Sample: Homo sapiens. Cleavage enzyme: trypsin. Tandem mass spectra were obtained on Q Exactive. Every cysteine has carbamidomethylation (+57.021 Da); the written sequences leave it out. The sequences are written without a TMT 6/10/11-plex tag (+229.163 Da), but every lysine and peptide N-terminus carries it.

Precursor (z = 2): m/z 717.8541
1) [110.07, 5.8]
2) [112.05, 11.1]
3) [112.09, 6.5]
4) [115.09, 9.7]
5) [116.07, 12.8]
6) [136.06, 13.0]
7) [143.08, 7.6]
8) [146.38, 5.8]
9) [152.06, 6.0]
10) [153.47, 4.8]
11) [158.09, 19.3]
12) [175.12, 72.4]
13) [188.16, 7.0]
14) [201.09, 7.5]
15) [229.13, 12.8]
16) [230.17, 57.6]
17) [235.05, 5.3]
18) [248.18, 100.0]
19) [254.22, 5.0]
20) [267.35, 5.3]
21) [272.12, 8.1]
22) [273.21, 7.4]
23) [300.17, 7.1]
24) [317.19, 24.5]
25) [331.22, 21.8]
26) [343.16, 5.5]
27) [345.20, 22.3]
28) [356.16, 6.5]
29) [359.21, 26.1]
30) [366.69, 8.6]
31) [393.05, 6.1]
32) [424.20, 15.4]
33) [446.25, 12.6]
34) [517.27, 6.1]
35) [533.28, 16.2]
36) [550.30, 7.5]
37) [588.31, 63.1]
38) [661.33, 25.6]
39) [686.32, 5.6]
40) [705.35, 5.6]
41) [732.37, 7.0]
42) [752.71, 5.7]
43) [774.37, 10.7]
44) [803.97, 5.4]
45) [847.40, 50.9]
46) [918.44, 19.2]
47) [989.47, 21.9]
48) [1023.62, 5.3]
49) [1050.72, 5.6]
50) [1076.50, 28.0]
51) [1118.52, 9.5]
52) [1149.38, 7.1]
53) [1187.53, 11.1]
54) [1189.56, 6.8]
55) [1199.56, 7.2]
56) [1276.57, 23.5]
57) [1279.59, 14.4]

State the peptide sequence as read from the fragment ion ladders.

The 2+ precursor at m/z 717.8541 corresponds to a neutral mass of 1433.694 Da.

The y series goes from the C-terminus, and its starting value is water plus a proton (19.018):
y1 175.12: +156.10 = R
y3 317.19: +142.07 = perhaps A + A
y5 517.27: +200.08 = tentatively A + E, order unknown
y6 588.31: +71.04 = A
y? 774.37: +186.06 = tentatively W, or A + D, or E + G, order unknown
y? 1076.50: +302.13 = a stretch of undetermined residues
Going from the last y ion to the whole peptide (MH+): 358.20 = E with the terminal +229.16

b ions, from the N-terminus, starting at a proton (1.007):
b1 359.21: +358.20 = E with the terminal +229.16
b2 446.25: +87.04 = S
b3 533.28: +87.03 = S
b4 661.33: +128.05 = Q
b5 732.37: +71.04 = A
b6 847.40: +115.03 = D
b7 918.44: +71.04 = A
b8 989.47: +71.03 = A
b9 1118.52: +129.05 = E
b10 1189.56: +71.04 = A
Last b ion to whole peptide (MH+, less water): 227.13 = tentatively A + R, or L/I + N, or Q + V, order unknown

b 1189.56 plus y 175.12 differs from the neutral mass plus two protons by 71.03 = A

The match is the peptide ESSQADAAEAAR. Its calculated mass is 1433.695 Da.

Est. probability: 99%
Fragment annotation: 175.12: y(1) | 588.31: y(6) | 230.17: tag ion | 847.40: b(6) | 1076.50: y(11) | 359.21: b(1) | 661.33: b(4) | 317.19: y(3) | 989.47: b(8) | 331.22: a(1) | 158.09: y(1)-NH3 | 918.44: b(7) | 533.28: b(3) | 229.13: y(2)-NH3 | 446.25: b(2) | 774.37: y(8) | 115.09: internal AA-CO | 1118.52: b(9) | 272.12: internal AAE | 143.08: internal AA | 201.09: internal AE | 300.17: y(3)-NH3 | 732.37: b(5) | 1189.56: b(10) | 112.09: R-NH3 immonium | 517.27: y(5) | 686.32: y(7)-NH3 | 343.16: internal AAEA